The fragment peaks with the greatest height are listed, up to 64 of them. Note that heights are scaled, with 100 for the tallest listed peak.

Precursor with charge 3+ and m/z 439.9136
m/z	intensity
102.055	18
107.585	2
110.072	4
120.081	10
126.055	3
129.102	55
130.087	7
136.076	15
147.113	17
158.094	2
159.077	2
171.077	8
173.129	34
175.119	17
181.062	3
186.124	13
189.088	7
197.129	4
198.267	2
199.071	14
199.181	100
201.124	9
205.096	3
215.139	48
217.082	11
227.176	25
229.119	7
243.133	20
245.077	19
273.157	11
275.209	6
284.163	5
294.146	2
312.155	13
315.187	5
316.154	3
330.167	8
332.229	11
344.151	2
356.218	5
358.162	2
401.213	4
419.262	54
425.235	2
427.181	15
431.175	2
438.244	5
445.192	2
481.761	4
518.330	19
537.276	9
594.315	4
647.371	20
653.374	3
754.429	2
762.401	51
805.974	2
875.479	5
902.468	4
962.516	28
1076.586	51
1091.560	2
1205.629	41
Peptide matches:
- LLESIDEVSGKK: 99%
PTMs: none | Elemental formula: C57H100N14O21 | Precursor error: +0.2 ppm | Share of listed intensity explained: 77% | Source protein: DNA polymerase I (polA, O34996) | Organism: Bacillus subtilis
Ion assignments: 199.181 = a2+, 129.102 = y1-H2O+, 419.262 = y4+, 762.401 = y7+, 215.139 = int. LE-CO, 173.129 = int. SI-CO, 962.516 = y9+, 227.176 = b2+, 243.133 = int. LE, 647.371 = y6+, 245.077 = int. DE, 518.330 = y5+, 102.055 = E immonium, 147.113 = y1+, 199.071 = int. ES-H2O, 186.124 = int. GK, 312.155 = int. LES-H2O, 217.082 = int. ES, 332.229 = y3+, 273.157 = int. SGK, 537.276 = y10-H2O++, 201.124 = int. SI, 330.167 = int. LES, 229.119 = int. ID, 130.087 = y1-NH3+, 189.088 = int. ES-CO, 275.209 = y2+, 438.244 = y8++, 875.479 = y8+, 356.218 = b3+, 315.187 = y6-H2O++, 594.315 = y11-NH3++, 481.761 = y9++, 1091.560 = y10+, 445.192 = int. ESID, 431.175 = int. DEVS, 358.162 = int. IDE, 425.235 = b4-H2O+

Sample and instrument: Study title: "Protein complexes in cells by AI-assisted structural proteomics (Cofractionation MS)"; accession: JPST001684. The origin of the sample is Bacillus subtilis subsp. subtilis str. 168. Conditions of this sample: strain: 168. Peptides were generated by digestion with trypsin. MS instrument: Q Exactive.